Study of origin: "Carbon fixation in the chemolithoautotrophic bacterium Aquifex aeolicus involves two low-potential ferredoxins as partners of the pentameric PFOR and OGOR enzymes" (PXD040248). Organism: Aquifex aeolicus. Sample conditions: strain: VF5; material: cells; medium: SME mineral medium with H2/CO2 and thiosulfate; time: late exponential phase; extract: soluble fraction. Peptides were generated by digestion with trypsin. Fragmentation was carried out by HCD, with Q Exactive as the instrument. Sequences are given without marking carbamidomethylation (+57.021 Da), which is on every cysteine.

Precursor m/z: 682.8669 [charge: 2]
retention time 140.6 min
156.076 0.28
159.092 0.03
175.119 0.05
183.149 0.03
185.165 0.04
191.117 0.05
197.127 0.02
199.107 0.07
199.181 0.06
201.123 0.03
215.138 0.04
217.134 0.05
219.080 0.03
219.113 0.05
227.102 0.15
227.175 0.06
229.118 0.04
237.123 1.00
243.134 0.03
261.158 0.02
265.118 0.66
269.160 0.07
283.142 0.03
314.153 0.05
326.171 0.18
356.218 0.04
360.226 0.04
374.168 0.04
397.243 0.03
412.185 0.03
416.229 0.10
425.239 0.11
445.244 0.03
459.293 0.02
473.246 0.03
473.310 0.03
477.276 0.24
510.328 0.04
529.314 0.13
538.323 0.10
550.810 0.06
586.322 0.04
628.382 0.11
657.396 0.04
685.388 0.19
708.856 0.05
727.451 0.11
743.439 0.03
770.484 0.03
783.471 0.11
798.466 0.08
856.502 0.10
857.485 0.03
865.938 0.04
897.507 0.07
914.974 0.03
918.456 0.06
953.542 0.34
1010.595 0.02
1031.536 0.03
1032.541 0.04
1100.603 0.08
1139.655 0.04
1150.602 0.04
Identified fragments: 156.076 -> y1, 269.160 -> y2, 416.229 -> y3, 529.314 -> y4, 628.382 -> y5, 727.451 -> y6, 953.542 -> y8, 477.276 -> y8^2, 1100.603 -> y9, 550.810 -> y9^2, 265.118 -> b2, 412.185 -> b3, 237.123 -> a2, 199.107 -> internal PE-CO, 201.123 -> internal EV-CO, 227.102 -> internal PE, 229.118 -> internal EV, 261.158 -> internal LF, 326.171 -> internal PEV, 360.226 -> internal VLF, 374.168 -> internal FPE, 425.239 -> internal PEVV, 459.293 -> internal VVLF, 473.310 -> internal VLFL, 538.323 -> internal PEVVL, 685.388 -> internal PEVVLF
Peptide call: TYFPEVVLFLH - firm, 99%
Modifications: none
Formula: C69H97N13O16
Precursor mass error: +1.2 ppm
Cleavages seen: 8 of 10
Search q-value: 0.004
Taxon: Aquifex aeolicus
Termini: one end was not made by the enzyme